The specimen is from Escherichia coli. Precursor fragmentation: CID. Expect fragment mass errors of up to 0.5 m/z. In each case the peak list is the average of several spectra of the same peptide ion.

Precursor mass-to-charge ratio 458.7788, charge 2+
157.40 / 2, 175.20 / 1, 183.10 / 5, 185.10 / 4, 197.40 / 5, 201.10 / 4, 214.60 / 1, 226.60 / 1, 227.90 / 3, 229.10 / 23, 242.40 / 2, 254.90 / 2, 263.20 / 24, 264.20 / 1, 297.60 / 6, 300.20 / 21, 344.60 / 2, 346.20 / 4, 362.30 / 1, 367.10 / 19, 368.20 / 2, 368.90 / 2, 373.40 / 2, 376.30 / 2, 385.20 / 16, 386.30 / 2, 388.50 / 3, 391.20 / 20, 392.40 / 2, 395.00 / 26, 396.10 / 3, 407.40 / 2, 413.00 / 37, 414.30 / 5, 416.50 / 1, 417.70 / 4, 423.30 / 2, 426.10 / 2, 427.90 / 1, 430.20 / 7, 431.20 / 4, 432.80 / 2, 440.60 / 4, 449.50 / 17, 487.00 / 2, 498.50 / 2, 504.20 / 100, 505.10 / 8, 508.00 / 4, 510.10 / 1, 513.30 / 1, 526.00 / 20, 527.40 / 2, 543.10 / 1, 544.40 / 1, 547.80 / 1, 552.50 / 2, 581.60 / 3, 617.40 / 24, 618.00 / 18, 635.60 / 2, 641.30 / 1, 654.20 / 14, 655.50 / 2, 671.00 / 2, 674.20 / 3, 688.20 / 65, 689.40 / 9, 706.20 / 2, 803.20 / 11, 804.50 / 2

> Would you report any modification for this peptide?
No reportable modification.

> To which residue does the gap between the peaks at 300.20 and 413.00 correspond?
Subtraction gives 112.80, which matches the residue mass of leucine or isoleucine (L/I) (113.08).

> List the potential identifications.
IDAIIKPF
Reliability: secure

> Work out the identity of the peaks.
201.10 = a2, 229.10 = b2, 263.20 = y2, 300.20 = b3, 344.60 = y6(2+), 385.20 = a4, 391.20 = y3, 392.40 = y3 isotope, 395.00 = b4-18, 396.10 = b4-18 isotope, 413.00 = b4, 449.50 = precursor-18(2+), 504.20 = y4, 505.10 = y4 isotope, 526.00 = b5, 617.40 = y5, 654.20 = b6, 688.20 = y6, 803.20 = y7

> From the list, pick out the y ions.
y2, y3, y4, y5, y6 and y7.

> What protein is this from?
Nitrogen regulatory protein P-II 1 (glnB, P0A9Z1), residues 4 to 11.

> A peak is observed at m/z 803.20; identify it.
m/z 803.20 represents y7, namely the last 7 residues (DAIIKPF), charge 1+.

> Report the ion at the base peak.
For m/z 504.20, the assignment is y4: the last 4 residues (IKPF), charge 1+.